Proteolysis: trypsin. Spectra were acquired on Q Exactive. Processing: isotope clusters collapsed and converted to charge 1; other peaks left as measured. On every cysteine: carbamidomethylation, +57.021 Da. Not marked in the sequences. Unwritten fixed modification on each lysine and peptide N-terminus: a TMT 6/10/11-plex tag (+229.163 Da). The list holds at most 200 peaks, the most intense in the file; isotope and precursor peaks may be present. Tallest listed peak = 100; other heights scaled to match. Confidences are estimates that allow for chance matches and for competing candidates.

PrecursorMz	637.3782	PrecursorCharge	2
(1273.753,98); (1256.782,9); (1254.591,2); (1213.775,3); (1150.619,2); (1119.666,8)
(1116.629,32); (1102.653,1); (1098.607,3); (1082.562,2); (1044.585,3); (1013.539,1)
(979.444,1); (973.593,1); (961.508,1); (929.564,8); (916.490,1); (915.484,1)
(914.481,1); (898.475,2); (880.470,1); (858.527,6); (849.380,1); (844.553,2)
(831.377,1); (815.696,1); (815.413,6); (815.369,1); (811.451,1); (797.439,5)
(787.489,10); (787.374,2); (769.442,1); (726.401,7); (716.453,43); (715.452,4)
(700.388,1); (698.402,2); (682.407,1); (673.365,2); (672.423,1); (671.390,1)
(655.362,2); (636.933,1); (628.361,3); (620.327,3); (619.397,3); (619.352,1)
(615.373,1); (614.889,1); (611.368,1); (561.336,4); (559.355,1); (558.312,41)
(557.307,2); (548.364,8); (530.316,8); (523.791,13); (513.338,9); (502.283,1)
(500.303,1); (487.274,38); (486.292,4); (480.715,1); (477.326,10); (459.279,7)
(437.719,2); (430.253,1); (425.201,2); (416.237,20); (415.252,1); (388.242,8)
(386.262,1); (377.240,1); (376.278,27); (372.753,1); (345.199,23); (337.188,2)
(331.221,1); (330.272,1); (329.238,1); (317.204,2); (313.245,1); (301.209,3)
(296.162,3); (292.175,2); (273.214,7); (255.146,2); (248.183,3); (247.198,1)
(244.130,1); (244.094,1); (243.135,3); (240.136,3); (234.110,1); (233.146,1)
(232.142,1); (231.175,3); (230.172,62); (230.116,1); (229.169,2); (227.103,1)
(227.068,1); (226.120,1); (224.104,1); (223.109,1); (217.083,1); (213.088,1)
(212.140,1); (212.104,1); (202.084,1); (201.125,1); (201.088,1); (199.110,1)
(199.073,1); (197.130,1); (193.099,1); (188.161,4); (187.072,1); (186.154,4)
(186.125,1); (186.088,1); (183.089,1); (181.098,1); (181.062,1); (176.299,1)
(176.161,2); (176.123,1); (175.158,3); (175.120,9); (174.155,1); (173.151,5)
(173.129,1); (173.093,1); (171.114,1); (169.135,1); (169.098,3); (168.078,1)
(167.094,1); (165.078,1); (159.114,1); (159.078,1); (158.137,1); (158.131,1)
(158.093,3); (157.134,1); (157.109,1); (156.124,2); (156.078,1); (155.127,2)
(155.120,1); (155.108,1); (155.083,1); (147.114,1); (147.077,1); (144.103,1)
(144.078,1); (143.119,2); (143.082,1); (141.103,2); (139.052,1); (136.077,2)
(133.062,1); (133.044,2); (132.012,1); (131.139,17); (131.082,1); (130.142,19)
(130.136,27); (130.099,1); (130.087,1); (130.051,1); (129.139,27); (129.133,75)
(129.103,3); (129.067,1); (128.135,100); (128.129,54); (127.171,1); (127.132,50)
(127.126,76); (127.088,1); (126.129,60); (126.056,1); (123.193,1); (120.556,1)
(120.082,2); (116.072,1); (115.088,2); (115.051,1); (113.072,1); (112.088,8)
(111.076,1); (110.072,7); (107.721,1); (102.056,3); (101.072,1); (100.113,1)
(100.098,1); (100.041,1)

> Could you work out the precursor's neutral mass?
1272.742 Da [(m/z − 1.00728) × 2].

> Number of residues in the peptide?
Number of residues: 9.

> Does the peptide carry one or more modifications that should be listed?
No, there is none to report.

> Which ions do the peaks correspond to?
[(376.278, "y1+"), (477.326, "y2+"), (548.364, "y3+"), (619.397, "y4+"), (716.453, "y5+"), (787.489, "y6+"), (858.527, "y7+"), (929.564, "y8+"), (345.199, "b1+"), (416.237, "b2+"), (487.274, "b3+"), (558.312, "b4+"), (655.362, "b5+"), (726.401, "b6+"), (797.439, "b7+"), (880.470, "b8-H2O+"), (317.204, "a1+"), (388.242, "a2+"), (459.279, "a3+"), (530.316, "a4+"), (698.402, "a6+"), (769.442, "a7+"), (1273.753, "precursor+"), (226.120, "internal AAT-H2O"), (240.136, "internal AAP"), (244.130, "internal AAT"), (230.172, "whole tag"), (126.129, "reporter"), (127.126, "reporter"), (127.132, "reporter"), (128.129, "reporter"), (128.135, "reporter"), (129.133, "reporter"), (129.139, "reporter"), (130.136, "reporter"), (130.142, "reporter"), (131.139, "reporter"), (231.175, "whole tag M+1")]

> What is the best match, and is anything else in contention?
DAAAPAATK
Estimated probability: 99%

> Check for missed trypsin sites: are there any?
No, none.

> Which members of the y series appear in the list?
y1, y2, y3, y4, y5, y6, y7 and y8.

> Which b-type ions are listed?
b1, b2, b3, b4, b5, b6 and b7.